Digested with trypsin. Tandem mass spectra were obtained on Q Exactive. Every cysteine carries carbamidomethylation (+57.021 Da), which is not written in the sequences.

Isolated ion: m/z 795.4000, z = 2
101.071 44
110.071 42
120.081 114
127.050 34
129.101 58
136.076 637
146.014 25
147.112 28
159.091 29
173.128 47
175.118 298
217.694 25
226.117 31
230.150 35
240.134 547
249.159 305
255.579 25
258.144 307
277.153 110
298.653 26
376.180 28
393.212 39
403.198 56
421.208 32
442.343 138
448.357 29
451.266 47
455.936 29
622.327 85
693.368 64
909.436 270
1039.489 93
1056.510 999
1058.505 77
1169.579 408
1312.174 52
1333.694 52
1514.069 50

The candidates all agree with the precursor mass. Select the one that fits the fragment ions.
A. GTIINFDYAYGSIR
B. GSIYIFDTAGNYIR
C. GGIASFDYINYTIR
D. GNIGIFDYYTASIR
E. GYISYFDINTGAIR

B
Matched b and y ions stand at 1 for A, 9 for B, 1 for C, 1 for D and 3 for E.

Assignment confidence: high
What each peak is:
Imm-F	120.08
b2-H2O	127.05
Imm-Y	136.08
y1	175.12
a3	230.15
b3-H2O	240.13
internal-IY-CO	249.16
b3	258.14
internal-IY	277.15
a4	393.21
b4-H2O	403.20
b4	421.21
y3	451.27
y5	622.33
y6	693.37
y8	909.44
y9-NH3	1039.49
y9	1056.51
y10	1169.58